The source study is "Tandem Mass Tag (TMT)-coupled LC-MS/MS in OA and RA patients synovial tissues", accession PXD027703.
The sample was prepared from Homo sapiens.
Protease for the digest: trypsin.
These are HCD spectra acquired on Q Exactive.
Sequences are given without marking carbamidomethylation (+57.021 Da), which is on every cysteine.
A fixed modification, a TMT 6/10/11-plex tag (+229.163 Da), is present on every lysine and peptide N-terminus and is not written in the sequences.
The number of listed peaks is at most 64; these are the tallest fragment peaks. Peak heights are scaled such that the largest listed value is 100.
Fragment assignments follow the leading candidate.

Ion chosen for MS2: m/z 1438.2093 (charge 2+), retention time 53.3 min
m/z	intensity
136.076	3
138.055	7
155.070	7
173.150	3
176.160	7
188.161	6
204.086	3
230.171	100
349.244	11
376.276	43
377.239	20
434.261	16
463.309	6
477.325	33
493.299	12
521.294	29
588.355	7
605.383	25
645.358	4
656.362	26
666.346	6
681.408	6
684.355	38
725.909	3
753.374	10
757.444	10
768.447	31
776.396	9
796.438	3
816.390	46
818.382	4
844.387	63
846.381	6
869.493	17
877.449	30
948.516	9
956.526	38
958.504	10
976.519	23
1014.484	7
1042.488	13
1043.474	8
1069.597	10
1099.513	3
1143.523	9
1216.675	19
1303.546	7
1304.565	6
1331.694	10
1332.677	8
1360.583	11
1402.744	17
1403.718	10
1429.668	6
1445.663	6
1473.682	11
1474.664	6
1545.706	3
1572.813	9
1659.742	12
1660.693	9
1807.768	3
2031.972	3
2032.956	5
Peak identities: 376.276: y1 +K; 477.325: y2 +T; 605.383: y3 +Q; 768.447: y4 +Y; 869.493: y5 +T; 956.526: y6 +S; 1216.675: y8 +FL; 1331.694: y9 +D; 1402.744: y10 +A; 377.239: b1 +F; 434.261: b2 +G; 521.294: b3 +S; 684.355: b4 +Y; 844.387: b5 +C; 1042.488: b7 +PT; 1143.523: b8 +T; 1360.583: b10 +CG; 1473.682: b11 +I; 1659.742: b13 +AD; 588.355: y3-NH3; 666.346: b4-H2O; 349.244: a1; 493.299: a3; 656.362: a4; 816.390: a5; 136.076: Y immonium; 230.171: cleaved tag
Proposed peptide: FGSYCPTTCGIADFLSTYQTK
ID confidence: confident, 99%
Close rivals: none close
PTMs: only the fixed ones; Molecular formula: C123[13C]8H197N27[15N]2O39S2; Theoretical neutral mass: 2874.3974 Da; Intensity explained: 71%; Bonds covered: 17 of 20; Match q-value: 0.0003; Source protein: Fibrinogen gamma chain (FGG, P02679); Protein positions: 41-61; Organism: Homo sapiens; Measured neutral mass: 2874.404 Da